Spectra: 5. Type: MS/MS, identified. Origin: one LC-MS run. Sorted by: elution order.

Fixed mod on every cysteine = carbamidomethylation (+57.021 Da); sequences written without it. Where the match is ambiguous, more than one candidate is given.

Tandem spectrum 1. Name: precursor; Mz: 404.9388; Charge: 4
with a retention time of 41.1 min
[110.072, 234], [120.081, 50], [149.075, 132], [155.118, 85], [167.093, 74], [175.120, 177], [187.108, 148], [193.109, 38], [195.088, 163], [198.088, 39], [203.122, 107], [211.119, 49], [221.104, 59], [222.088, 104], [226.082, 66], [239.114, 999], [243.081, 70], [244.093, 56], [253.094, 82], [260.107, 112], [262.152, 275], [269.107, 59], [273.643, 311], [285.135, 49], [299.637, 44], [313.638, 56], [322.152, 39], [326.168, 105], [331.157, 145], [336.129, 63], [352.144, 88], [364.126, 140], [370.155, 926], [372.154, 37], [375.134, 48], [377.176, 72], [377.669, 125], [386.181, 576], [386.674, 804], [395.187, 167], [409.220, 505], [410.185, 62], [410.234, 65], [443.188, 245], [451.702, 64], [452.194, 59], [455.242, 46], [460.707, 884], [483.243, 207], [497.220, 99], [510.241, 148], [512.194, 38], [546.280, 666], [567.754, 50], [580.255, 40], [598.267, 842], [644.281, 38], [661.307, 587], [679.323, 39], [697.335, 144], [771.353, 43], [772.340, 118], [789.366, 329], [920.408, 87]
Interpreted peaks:
175.120,y1+
262.152,y2+
409.220,y3+
546.280,y4+
273.643,y4++
661.307,y5+
331.157,y5++
221.104,y5+++
789.366,y6+
395.187,y6++
920.408,y7+
460.707,y7++
510.241,y8++
567.754,y9++
239.114,b2+
370.155,b3+
483.243,b4+
598.267,b5+
299.637,b5++
697.335,b6+
644.281,y5-NH3+
322.152,y5-H2O++
771.353,y6-H2O+
772.340,y6-NH3+
386.181,y6-H2O++
386.674,y6-NH3++
451.702,y7-H2O++
452.194,y7-NH3++
352.144,b3-H2O+
580.255,b5-H2O+
679.323,b6-H2O+
211.119,a2+
455.242,a4+
244.093,int. QD
253.094,int. DH
260.107,int. MQ
269.107,int. HM
285.135,int. HF
375.134,int. MQD
497.220,int. HMLD
512.194,int. MQDH
110.072,Imm-H
120.081,Imm-F
What it could be: {"THMLDVMQDHFSR": 0.99}
Precursor error: +1.6 ppm
Organism: Homo sapiens
Measured neutral mass: 1615.726 Da
Stretches of unproven order: T1-H2

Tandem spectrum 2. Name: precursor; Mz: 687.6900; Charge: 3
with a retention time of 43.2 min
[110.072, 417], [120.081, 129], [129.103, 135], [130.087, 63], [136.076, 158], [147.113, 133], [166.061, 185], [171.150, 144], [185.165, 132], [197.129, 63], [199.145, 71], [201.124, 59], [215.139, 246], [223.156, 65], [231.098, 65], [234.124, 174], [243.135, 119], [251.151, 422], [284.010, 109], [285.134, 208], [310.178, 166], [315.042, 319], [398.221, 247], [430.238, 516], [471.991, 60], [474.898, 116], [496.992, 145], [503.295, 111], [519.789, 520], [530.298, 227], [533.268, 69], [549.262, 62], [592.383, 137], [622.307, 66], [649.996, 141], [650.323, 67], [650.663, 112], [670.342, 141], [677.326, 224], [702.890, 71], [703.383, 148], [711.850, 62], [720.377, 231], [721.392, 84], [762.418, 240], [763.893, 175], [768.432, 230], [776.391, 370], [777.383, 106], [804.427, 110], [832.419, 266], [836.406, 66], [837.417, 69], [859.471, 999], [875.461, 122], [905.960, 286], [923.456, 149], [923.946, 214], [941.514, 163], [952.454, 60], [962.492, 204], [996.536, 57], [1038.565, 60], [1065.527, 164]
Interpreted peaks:
762.418,y6+
859.471,y7+
430.238,y7++
996.536,y8+
720.377,y12++
763.893,y13++
832.419,y14++
905.960,y15++
649.996,y16+++
251.151,b2+
398.221,b3+
622.307,b5+
1065.527,b9+
533.268,b9++
650.323,b11++
223.156,a2+
110.072,Imm-H
120.081,Imm-F
What it could be: {"IHFHSPAFQHPPTEFIR": 0.90}
Precursor error: +4.9 ppm
Organism: Homo sapiens
Measured neutral mass: 2060.048 Da
Stretches of unproven order: P6-Q9, P12-R17

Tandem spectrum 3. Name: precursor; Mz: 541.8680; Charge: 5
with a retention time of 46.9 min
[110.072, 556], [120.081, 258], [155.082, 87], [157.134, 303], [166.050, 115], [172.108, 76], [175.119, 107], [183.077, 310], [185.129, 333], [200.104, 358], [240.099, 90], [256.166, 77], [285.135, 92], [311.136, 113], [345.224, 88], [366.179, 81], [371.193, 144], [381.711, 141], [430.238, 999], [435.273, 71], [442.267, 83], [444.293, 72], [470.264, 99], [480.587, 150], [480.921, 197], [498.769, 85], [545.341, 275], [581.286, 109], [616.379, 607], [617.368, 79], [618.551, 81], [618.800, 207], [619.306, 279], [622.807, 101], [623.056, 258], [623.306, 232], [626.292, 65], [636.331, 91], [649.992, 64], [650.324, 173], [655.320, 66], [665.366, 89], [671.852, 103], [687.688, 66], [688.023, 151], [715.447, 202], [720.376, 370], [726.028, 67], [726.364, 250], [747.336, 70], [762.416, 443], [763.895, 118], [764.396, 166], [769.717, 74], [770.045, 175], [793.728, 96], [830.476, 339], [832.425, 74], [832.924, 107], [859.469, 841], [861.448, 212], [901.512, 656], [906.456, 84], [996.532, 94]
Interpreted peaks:
175.119,y1+
435.273,y3+
665.366,y5+
762.416,y6+
381.711,y6++
859.469,y7+
430.238,y7++
996.532,y8+
498.769,y8++
636.331,y10++
671.852,y11++
720.376,y12++
480.587,y12+++
763.895,y13++
832.425,y14++
649.992,y16+++
687.688,y17+++
726.028,y18+++
769.717,y19+++
200.104,b2+
183.077,b2-NH3+
311.136,b3-NH3+
172.108,a2+
285.135,int. HF
366.179,int. DIH
581.286,int. PAFQH
110.072,Imm-H
120.081,Imm-F
480.921,y12+++ iso1
688.023,y17+++ iso1
764.396,y13++ iso1
770.045,y19+++ iso1
832.924,y14++ iso1
What it could be: {"AQQAMDIHFHSPAFQHPPTEFIR": 0.99}
Precursor error: +2.5 ppm
Organism: Homo sapiens
Measured neutral mass: 2704.304 Da
Stretches of unproven order: A1-Q2, Q3-A4, H8-F9, F14-Q15, T19-E20, F21-I22

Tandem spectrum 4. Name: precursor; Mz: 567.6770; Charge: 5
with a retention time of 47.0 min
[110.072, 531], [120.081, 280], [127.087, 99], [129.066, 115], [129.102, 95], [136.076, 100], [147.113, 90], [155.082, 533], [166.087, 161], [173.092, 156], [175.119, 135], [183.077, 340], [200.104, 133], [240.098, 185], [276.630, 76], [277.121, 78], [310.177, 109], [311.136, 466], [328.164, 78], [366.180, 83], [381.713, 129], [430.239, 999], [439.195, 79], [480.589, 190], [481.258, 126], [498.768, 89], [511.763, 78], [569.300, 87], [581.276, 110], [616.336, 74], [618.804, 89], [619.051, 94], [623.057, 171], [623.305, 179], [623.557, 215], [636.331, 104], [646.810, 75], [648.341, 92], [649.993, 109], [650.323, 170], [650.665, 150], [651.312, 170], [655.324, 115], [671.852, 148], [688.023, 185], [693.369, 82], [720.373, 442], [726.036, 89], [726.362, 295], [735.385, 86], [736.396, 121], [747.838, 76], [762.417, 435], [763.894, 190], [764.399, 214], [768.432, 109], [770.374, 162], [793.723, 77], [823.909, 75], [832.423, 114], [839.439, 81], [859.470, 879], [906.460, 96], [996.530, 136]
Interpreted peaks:
175.119,y1+
762.417,y6+
381.713,y6++
859.470,y7+
430.239,y7++
996.530,y8+
498.768,y8++
636.331,y10++
671.852,y11++
720.373,y12++
480.589,y12+++
763.894,y13++
832.423,y14++
649.993,y16+++
726.036,y18+++
648.341,y5-NH3+
823.909,y14-NH3++
183.077,b2-H2O+
311.136,b3-H2O+
439.195,b4-H2O+
173.092,a2+
200.104,int. AQ
277.121,int. EF
328.164,int. AQQ
366.180,int. DIH
110.072,Imm-H
120.081,Imm-F
650.323,y16+++ iso1
764.399,y13++ iso1
What it could be: {"EAQQAMDIHFHSPAFQHPPTEFIR": 0.90}
Precursor error: +3.2 ppm
Organism: Homo sapiens
Measured neutral mass: 2833.349 Da
Stretches of unproven order: E1-M6, D7-I8, H9-F10, F15-Q16, P19-I23

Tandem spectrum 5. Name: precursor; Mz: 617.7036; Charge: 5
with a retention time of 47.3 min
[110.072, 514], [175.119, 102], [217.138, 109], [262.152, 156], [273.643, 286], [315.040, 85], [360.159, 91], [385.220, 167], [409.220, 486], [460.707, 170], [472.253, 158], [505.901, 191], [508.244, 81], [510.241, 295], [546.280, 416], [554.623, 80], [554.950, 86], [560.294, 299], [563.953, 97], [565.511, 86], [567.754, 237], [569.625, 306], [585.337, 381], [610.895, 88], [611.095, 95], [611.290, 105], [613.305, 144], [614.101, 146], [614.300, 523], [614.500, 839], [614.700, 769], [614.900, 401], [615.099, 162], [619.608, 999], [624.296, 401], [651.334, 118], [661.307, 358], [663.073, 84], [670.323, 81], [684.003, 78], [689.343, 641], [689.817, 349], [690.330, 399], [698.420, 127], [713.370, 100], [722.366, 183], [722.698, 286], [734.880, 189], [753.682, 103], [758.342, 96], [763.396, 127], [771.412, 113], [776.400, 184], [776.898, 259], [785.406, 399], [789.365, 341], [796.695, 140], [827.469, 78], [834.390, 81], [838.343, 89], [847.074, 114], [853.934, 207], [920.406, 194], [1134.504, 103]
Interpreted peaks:
175.119,y1+
262.152,y2+
409.220,y3+
546.280,y4+
273.643,y4++
661.307,y5+
789.365,y6+
920.406,y7+
460.707,y7++
510.241,y8++
1134.504,y9+
567.754,y9++
624.296,y10++
689.817,y11++
758.342,y12++
505.901,y12+++
385.220,b3+
472.253,b4+
585.337,b5+
698.420,b6+
827.469,b7+
734.880,b12++
785.406,b13++
853.934,b14++
569.625,b14+++
613.305,b15+++
689.343,b17+++
722.366,b18+++
847.074,b21+++
776.400,b13-H2O++
776.898,b13-NH3++
614.101,prec-H2O^5
614.300,prec-NH3^5
360.159,int. MLD
110.072,Imm-H
614.500,prec-NH3^5 iso1
614.700,prec-NH3^5 iso2
614.900,prec-NH3^5 iso3
722.698,b18+++ iso1
What it could be: {"RIDSLLENDRQQTHMLDVMQDHFSR": 0.99}
Precursor error: +4.9 ppm
Organism: Homo sapiens
Measured neutral mass: 3083.482 Da
Stretches of unproven order: R1-D3, N8-Q12

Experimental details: Taxonomy: Homo sapiens. Ions fragmented via HCD.